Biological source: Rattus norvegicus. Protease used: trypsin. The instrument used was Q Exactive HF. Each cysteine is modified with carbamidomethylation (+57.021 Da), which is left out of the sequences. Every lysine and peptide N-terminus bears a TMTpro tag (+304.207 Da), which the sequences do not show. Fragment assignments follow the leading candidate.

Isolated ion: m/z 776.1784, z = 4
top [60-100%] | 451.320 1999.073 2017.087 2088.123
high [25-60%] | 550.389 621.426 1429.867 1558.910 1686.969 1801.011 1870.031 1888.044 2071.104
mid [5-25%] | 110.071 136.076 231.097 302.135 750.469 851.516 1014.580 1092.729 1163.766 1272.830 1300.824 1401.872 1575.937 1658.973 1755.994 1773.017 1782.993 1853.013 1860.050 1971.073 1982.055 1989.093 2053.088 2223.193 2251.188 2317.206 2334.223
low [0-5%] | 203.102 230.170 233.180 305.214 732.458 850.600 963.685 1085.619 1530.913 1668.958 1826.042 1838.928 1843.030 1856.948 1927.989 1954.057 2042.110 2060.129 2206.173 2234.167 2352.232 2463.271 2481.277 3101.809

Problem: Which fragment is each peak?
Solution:
  451.320 y1+
  550.389 y2+
  621.426 y3+
  750.469 y4+
  851.516 y5+
  1014.580 y6+
  1085.619 y7+
  850.600 b2+
  963.685 b3+
  1092.729 b4+
  1163.766 b5+
  1300.824 b6+
  1429.867 b7+
  1558.910 b8+
  1686.969 b9+
  1801.011 b10+
  1888.044 b11+
  2017.087 b12+
  2088.123 b13+
  2251.188 b14+
  2352.232 b15+
  2481.277 b16+
  732.458 y4-H2O+
  1668.958 b9-H2O+
  1782.993 b10-H2O+
  1870.031 b11-H2O+
  1999.073 b12-H2O+
  2071.104 b13-NH3+
  2234.167 b14-NH3+
  2334.223 b15-H2O+
  2463.271 b16-H2O+
  1272.830 a6+
  1401.872 a7+
  1530.913 a8+
  1658.973 a9+
  1773.017 a10+
  1860.050 a11+
  1989.093 a12+
  2060.129 a13+
  2223.193 a14+
  203.102 TE-CO internal
  231.097 TE internal
  302.135 TEA internal
  110.071 imm. H
  136.076 imm. Y
  305.214 cleaved tag

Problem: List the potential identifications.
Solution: {"KLLEAHEEQNSEAYTEAVK": "99%"}